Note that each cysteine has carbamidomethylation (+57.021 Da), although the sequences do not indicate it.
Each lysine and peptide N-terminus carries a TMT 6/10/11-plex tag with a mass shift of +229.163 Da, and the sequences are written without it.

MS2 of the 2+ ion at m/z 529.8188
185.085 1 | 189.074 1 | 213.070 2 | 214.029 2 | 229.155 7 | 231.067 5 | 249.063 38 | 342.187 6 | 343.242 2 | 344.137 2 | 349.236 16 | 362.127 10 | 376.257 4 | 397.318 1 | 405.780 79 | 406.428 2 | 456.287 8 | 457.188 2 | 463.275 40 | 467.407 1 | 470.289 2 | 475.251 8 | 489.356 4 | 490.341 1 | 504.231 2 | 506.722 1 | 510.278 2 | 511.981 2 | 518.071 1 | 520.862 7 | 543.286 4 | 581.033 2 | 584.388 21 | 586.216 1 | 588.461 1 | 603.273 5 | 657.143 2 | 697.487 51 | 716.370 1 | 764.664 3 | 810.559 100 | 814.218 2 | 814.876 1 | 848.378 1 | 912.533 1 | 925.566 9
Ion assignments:
y2 +DD	249.063
y4 +LL	475.251
y5 +Q	603.273
y6 +I	716.370
b1 +I	343.242
b3 +IQ	584.388
b4 +L	697.487
b5 +L	810.559
b6 +D	925.566
y2-H2O	231.067
y3-H2O	344.137
Matches:
1) IIQLLDD, probability 0.95
Calculated mass: 1057.6222 Da
Bond coverage: 6 of 6
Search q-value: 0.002
Precursor neutral mass: 1057.623 Da
Specificity: one end was not made by the enzyme
Order taken from the database: none

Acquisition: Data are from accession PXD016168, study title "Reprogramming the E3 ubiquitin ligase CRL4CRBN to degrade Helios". Sample organism: Homo sapiens. Recorded for this sample: run type: fraction series; strain: Jurkat; material: cells; health: T-cell acute lymphoblastic leukemia cell line; time: 4 hours; tmt channels: vehicle (DMSO) x3, ALV1 1 µM, ALV2 1 µM; fraction: 4. Digest: trypsin. Instrument and fragmentation method: Orbitrap Fusion Lumos, CID.